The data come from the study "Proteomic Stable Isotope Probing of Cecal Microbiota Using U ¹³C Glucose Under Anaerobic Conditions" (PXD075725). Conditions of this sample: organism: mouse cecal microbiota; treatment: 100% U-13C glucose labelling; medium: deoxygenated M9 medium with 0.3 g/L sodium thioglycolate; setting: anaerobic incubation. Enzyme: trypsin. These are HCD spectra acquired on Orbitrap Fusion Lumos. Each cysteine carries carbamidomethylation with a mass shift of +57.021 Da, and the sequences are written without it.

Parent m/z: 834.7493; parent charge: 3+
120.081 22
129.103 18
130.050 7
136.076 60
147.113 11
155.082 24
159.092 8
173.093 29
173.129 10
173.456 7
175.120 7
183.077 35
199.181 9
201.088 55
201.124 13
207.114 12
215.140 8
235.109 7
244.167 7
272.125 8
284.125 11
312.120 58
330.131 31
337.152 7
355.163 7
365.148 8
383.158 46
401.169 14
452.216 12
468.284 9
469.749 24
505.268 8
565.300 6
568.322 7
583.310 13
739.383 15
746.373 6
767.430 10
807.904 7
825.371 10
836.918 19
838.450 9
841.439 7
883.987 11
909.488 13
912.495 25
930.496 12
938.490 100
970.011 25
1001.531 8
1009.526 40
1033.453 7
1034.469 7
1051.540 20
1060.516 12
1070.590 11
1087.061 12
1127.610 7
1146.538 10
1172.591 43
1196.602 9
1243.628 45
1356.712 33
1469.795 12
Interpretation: EAEAYDGPSLIIAYAPCINHGIK
Confidence: 0.50
Competing matches: EAEAYDGPSLIIAYAPCINHGLK (0.50)
Leucine and isoleucine cannot be told apart here.
Interpreted peaks for the first candidate: y1-H2O = 129.103; Y immonium = 136.076; y1 = 147.113; internal GP = 155.082; a2 = 173.093; internal SL-CO = 173.129; b2-H2O = 183.077; b2 = 201.088; internal SL = 201.124; internal AY-CO = 207.114; internal AY = 235.109; internal AEA = 272.125; b3-H2O = 312.120; b3 = 330.131; b4-H2O = 383.158; b4 = 401.169; y8²⁺ = 469.749; y9²⁺ = 505.268; y5 = 568.322; y7 = 841.439; y16²⁺ = 883.987; y17²⁺ = 912.495; y8 = 938.490; y18²⁺ = 970.011; y9 = 1009.526; b10 = 1033.453; y19²⁺ = 1051.540; y20²⁺ = 1087.061; b11 = 1146.538; y10 = 1172.591; y11 = 1243.628; y12 = 1356.712; y13 = 1469.795